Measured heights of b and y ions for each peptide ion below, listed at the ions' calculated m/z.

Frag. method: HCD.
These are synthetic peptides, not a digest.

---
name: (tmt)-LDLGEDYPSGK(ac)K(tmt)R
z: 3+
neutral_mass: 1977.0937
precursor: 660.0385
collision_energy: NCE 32
peak_mz: [175.119,343.254,380.256,458.281,472.298,553.830,571.365,611.343,628.387,675.864,704.375,757.429,760.917,818.431,846.536,872.456,902.498,943.589,1035.520]
intensity: [50,60,10,170,80,1000,40,50,30,10,30,50,100,40,10,380,30,30,30]
annotation: ["y1","b1","y4^2","b2","y6^2","y7^2","b3","y8^2","b4","y9^2","y10^2","b5","y11^2","y12^2","y5","b6","b12^2","y6","b7"]

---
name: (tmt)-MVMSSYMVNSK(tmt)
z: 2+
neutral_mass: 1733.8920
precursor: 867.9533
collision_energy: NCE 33
peak_mz: [361.211,376.276,460.279,463.308,577.351,591.320,676.419,678.352,765.384,807.460,928.447,970.523,1057.555,1059.487,1144.587,1158.556,1275.627,1374.696]
intensity: [1000,500,833,500,583,500,333,250,250,333,333,250,167,417,250,250,250,167]
annotation: ["b1","y1","b2","y2","y3","b3","y4","b4","b5","y5","b6","y6","y7","b7","y8","b8","y9","y10"]

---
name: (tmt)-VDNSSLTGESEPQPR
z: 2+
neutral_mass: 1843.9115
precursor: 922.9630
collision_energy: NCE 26
peak_mz: [175.119,272.172,329.239,444.266,497.283,558.308,626.326,645.341,713.358,732.373,845.457,899.422,946.504,1000.469,1113.553,1132.568,1200.585,1219.600,1287.618,1348.643,1401.661,1516.687]
intensity: [40,140,300,780,1000,100,40,130,330,100,120,140,130,150,80,310,70,60,110,700,450,200]
annotation: ["y1","y2","b1","b2","y4","b3","y5","b4","y6","b5","b6","y8","b7","y9","y10","b9","y11","b10","y12","b11","y13","y14"]

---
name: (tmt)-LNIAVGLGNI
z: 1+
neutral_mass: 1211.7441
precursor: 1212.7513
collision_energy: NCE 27
peak_mz: [343.254,457.297,473.272,570.381,572.340,641.418,643.377,740.487,797.508,870.504,910.592,967.614,1081.657]
intensity: [70,130,20,350,40,630,30,1000,340,30,580,200,240]
annotation: ["b1","b2","y5","b3","y6","b4","y7","b5","b6","y9","b7","b8","b9"]

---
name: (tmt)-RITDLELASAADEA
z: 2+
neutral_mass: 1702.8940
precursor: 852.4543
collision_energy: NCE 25
peak_mz: [219.098,334.124,405.162,476.199,535.824,563.231,571.343,600.403,614.859,634.268,650.377,685.896,715.430,743.409,747.352,807.930,828.514,957.557,989.479,1070.641,1141.678,1228.710,1299.747,1370.784,1485.811]
intensity: [20,30,30,30,40,50,120,20,110,30,220,290,120,1000,20,800,20,60,20,50,90,50,40,40,30]
annotation: ["y2","y3","y4","y5","b7^2","y6","b8^2","b3","b9^2","y7","b10^2","b11^2","b4","b12^2","y8","b13^2","b5","b6","y10","b7","b8","b9","b10","b11","b12"]

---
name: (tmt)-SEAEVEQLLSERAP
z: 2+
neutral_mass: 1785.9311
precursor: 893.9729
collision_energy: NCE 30
peak_mz: [116.071,317.202,343.209,446.245,517.282,559.283,646.325,672.367,745.393,785.452,800.923,836.441,874.436,913.510,1002.494,1042.553,1115.578,1141.621,1228.662,1270.664,1341.701,1444.737,1470.743]
intensity: [30,150,250,270,150,140,320,50,280,100,1000,710,290,200,190,170,170,190,200,120,250,70,110]
annotation: ["y1","b1","y3","b2","b3","y5","b4","y6","b5","y7","b12^2","b13^2","b6","y8","b7","y9","b8","y10","b9","y11","y12","b11","y13"]

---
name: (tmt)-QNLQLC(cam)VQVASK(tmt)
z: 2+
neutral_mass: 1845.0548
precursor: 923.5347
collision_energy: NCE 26
peak_mz: [358.229,376.276,463.308,472.272,534.345,585.356,633.413,713.414,761.472,826.498,860.540,986.529,1020.571,1085.598,1133.655,1213.656,1261.714,1312.724,1374.798,1383.762,1470.794,1488.841]
intensity: [690,570,870,480,1000,710,510,970,650,880,430,420,920,430,670,470,590,590,200,400,200,470]
annotation: ["b1","y1","y2","b2","y3","b3","y4","b4","y5","b5","y6","b6","y7","b7","y8","b8","y9","b9","y10","b10","b11","y11"]

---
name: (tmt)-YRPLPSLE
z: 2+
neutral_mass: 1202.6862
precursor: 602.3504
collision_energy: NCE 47
peak_mz: [148.060,261.145,348.177,380.239,393.234,428.766,445.229,472.282,549.335,646.387,655.366,759.471,811.467,856.524,943.556]
intensity: [762,667,143,333,1000,333,905,286,333,190,95,190,143,48,95]
annotation: ["y1","y2","y3","b4^2","b1","b5^2","y4","b6^2","b2","b3","y6","b4","y7","b5","b6"]

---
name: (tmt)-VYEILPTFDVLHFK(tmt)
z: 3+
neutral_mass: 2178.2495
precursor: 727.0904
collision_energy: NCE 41
peak_mz: [329.239,330.705,376.276,387.247,492.302,523.344,621.345,660.403,666.879,734.429,773.487,847.513,872.556,944.565,987.582,1045.613,1134.651,1235.699,1307.708,1332.751,1406.777]
intensity: [200,290,500,30,150,950,1000,520,20,970,180,850,50,20,40,40,20,20,90,40,10]
annotation: ["b1","y3^2","y1","y4^2","b2","y2","b3","y3","y9^2","b4","y4","b5","y5","b6","y6","b7","y7","y8","b9","y9","b10"]